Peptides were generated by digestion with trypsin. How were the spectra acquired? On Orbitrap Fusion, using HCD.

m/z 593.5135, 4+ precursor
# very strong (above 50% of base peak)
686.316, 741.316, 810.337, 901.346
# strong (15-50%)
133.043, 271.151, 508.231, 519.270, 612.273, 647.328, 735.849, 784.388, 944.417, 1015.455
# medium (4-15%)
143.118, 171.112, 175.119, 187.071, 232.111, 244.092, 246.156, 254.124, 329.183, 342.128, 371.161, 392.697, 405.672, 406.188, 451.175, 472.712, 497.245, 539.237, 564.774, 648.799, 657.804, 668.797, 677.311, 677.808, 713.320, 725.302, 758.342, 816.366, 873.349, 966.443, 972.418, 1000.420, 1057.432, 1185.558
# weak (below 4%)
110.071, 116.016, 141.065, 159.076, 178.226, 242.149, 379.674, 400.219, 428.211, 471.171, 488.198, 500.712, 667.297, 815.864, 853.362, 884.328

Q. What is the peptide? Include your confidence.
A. NRPEDEC(cam)VGEGLAC(cam)HQLC(cam)AR
Certainty: 0.99
Alternatives: none

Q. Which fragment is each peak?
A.
110.071  Imm-H
133.043  Imm-C(cam)
143.118  internal GL-28
159.076  internal GE-28
171.112  internal GL
175.119  y1
187.071  internal GE
242.149  internal QL
244.092  internal GEG
246.156  y2
254.124  b2-17
271.151  b2
342.128  internal PED
371.161  b6^2+
392.697  y6^2+
406.188  y3
451.175  b7^2+
471.171  internal PEDE
472.712  y7^2+
497.245  b4
500.712  b8^2+
508.231  y8^2+
519.270  y4
539.237  internal C(cam)HQL
564.774  y9^2+
612.273  b5
647.328  y5
648.799  y11-18^2+
657.804  y11^2+
677.311  y12-18^2+
677.808  y12-17^2+
686.316  y12^2+
713.320  a6
735.849  y13^2+
741.316  b6
784.388  y6
815.864  y14^2+
816.366  y14^2+ isotope
873.349  a7
901.346  b7
944.417  y7
972.418  a8
1000.420  b8
1015.455  y8
1057.432  b9
1185.558  y10

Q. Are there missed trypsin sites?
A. The peptide contains none.

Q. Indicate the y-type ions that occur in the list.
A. y1, y2, y3, y4, y5, y6, y7, y8, y9, y10, y11, y12, y13 and y14.

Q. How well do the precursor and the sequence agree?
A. Calculated m/z: 593.5139; error: -0.6 ppm.

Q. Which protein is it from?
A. Receptor tyrosine-protein kinase erbB-2 (ERBB2, P04626), residues 498 to 517.